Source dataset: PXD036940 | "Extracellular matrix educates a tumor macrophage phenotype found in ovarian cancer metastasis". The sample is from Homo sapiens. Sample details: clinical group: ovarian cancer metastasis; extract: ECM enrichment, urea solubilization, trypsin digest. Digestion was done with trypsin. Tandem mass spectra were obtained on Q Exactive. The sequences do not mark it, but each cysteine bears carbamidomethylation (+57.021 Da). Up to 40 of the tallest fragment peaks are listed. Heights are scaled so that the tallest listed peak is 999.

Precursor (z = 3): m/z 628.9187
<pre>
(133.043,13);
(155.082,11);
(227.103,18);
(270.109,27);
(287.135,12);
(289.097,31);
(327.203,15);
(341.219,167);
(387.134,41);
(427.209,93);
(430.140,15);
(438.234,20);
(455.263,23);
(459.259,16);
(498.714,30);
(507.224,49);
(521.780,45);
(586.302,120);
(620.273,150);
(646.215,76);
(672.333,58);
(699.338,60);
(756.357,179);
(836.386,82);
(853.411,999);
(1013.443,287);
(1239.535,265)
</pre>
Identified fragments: y7 at 853.411, y8 at 1013.443, y10 at 1239.535, y6 at 756.357, y10++ at 620.273, y7++ at 427.209, y7-NH3 at 836.386, b6 at 646.215, y5 at 699.338, y8++ at 507.224, internal PEC at 387.134, y8-NH3++ at 498.714, b3 at 270.109, internal EP at 227.103, b4 at 430.140, immonium C(cam) at 133.043, b2 at 155.082
ID: GPN(deam)CSEPECPGNCHLR
Match probability: 0.98
Elemental formula: C73H113N25O28S3
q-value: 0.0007
Measured neutral mass: 1883.734 Da